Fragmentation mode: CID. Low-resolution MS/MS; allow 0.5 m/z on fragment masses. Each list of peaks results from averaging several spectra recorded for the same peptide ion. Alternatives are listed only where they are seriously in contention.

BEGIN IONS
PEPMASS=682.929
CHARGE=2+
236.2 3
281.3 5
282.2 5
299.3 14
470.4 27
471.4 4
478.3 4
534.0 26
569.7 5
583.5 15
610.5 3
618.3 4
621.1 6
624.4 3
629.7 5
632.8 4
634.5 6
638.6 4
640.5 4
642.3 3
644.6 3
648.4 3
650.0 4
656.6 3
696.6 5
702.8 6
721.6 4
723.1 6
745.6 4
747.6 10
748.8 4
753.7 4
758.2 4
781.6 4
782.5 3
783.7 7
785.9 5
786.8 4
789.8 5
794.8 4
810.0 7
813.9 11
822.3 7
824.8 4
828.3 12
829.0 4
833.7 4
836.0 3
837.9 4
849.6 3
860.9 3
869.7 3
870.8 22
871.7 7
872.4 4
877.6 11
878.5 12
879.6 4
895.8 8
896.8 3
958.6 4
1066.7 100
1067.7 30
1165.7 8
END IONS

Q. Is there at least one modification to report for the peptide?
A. Modifications to report: none.

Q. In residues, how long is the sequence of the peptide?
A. Residues: 13.

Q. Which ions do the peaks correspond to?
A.
1066.7 → y10
1067.7 → y10 M+1
470.4 → y4
534.0 → y10(2+)
870.8 → y8
583.5 → y5
299.3 → b3
878.5 → b9-17
877.6 → b9-18
1165.7 → y11
895.8 → b9
783.7 → y7
871.7 → y8 M+1
281.3 → b3-18
696.6 → y6
471.4 → y4 M+1
478.3 → b5-17
879.6 → b9-17 M+1
896.8 → b9 M+1

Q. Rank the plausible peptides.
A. QAVPVSSLIPLIK
Assignment confidence: confident
Lower-ranked matches: none